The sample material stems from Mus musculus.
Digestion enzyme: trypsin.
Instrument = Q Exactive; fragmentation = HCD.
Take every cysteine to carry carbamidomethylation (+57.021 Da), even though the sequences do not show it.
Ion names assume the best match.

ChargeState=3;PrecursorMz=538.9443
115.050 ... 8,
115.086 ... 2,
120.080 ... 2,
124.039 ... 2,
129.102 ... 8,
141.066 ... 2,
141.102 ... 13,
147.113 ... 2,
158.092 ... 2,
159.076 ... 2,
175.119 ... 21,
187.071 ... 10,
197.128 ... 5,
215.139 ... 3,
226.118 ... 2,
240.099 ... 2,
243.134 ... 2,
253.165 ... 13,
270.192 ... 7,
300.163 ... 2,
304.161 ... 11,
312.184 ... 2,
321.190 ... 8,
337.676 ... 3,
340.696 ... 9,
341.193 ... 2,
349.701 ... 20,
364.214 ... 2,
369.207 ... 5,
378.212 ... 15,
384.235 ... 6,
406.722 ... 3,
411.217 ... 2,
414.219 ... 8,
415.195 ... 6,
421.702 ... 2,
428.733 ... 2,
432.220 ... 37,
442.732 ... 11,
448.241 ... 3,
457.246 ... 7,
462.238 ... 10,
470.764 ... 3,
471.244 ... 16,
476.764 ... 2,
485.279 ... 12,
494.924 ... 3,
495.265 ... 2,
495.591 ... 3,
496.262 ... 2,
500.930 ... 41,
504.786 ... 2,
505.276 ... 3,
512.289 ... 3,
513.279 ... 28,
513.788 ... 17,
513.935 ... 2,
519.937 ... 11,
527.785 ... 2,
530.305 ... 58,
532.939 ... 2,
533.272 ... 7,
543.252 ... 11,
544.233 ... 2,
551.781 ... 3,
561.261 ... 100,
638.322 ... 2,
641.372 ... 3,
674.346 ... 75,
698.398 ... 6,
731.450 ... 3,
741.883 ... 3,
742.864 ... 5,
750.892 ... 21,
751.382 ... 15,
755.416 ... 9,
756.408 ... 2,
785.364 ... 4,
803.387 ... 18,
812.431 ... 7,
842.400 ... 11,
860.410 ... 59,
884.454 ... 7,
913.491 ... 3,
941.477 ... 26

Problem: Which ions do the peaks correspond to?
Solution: y1 175.12 | y2 304.16 | y3 432.22 | y4 561.26 | y5 674.35 | y5²⁺ 337.68 | y6 803.39 | y7 860.41 | y8²⁺ 551.78 | b2 270.19 | b3 384.24 | b4 513.28 | b5 755.42 | b5²⁺ 378.21 | b6 812.43 | b6²⁺ 406.72 | b7 941.48 | b7²⁺ 471.24 | b8²⁺ 527.79 | y1-NH3 158.09 | y3-NH3 415.20 | y4-H2O 543.25 | y4-NH3 544.23 | y7-H2O 842.40 | y7-H2O²⁺ 421.70 | y11-NH3²⁺ 742.86 | b2-NH3 253.17 | b4-H2O 495.27 | b5-H2O²⁺ 369.21 | b7-H2O²⁺ 462.24 | a4 485.28 | parent-H2O³⁺ 532.94 | parent-NH3³⁺ 533.27 | int. GE-CO 159.08 | int. GE 187.07 | int. EI-CO 215.14 | int. EI 243.13

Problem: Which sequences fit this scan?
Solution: IRNEK[GG]GEIEQER (0.99)

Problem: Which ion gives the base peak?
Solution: The identity of the m/z 561.261 peak is y4: the last 4 residues (EQER), charge 1+.